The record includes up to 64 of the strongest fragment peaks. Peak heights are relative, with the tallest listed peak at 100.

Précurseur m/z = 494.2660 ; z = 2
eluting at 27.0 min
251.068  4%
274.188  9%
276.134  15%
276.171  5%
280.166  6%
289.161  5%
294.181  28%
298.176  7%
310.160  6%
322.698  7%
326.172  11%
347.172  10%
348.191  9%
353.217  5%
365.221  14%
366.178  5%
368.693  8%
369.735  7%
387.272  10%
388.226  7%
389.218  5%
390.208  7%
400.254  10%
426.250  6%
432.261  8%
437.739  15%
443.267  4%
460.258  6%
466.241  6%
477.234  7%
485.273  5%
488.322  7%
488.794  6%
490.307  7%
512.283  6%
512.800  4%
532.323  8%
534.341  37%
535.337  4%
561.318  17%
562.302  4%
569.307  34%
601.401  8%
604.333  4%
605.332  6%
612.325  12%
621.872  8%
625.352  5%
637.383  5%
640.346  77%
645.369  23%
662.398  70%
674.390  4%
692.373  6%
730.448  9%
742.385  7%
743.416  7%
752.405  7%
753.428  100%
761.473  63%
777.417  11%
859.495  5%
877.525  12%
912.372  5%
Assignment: AYLAGFAFK
How sure: very strong, 99%
Alternatives: -
Modifications: none | Error: -5.2 ppm | Protein match: Energy-dependent translational throttle protein EttA (ettA, A0A7Y4IPG8) | Position in protein: 429-437 | Measured neutral mass: 986.517 Da | Stretches of unproven order: A1-Y2, F8-K9
Ion assignments:
251.068  4% ?
274.188  9% ?
276.134  15% internal-AGF
276.171  5% y2-H2O
280.166  6% ?
289.161  5% ?
294.181  28% y2
298.176  7% ?
310.160  6% ?
322.698  7% ?
326.172  11% ?
347.172  10% internal-AGFA
348.191  9% b3
353.217  5% ?
365.221  14% y3
366.178  5% internal-FAF
368.693  8% ?
369.735  7% ?
387.272  10% ?
388.226  7% ?
389.218  5% internal-LAGF
390.208  7% ?
400.254  10% ?
426.250  6% ?
432.261  8% ?
437.739  15% ?
443.267  4% ?
460.258  6% ?
466.241  6% ?
477.234  7% ?
485.273  5% ?
488.322  7% ?
488.794  6% ?
490.307  7% ?
512.283  6% y4
512.800  4% ?
532.323  8% ?
534.341  37% ?
535.337  4% ?
561.318  17% ?
562.302  4% ?
569.307  34% y5
601.401  8% ?
604.333  4% ?
605.332  6% ?
612.325  12% ?
621.872  8% ?
625.352  5% ?
637.383  5% ?
640.346  77% y6
645.369  23% ?
662.398  70% ?
674.390  4% ?
692.373  6% ?
730.448  9% ?
742.385  7% ?
743.416  7% ?
752.405  7% ?
753.428  100% y7
761.473  63% ?
777.417  11% ?
859.495  5% ?
877.525  12% ?
912.372  5% ?

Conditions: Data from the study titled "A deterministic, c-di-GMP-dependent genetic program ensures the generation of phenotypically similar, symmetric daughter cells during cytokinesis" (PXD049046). The sample analysed here came from Myxococcus xanthus. Experimental condition: material: cells; treatment: biotin 100 µM and cephalexin 35 µg/ml; time: 4 h; medium: 1% CTT liquid medium; extract: streptavidin enrichment of biotinylated proteins, on-bead tryptic digest. Proteins were proteolysed with trypsin. Instrument: Orbitrap Exploris 480, HCD.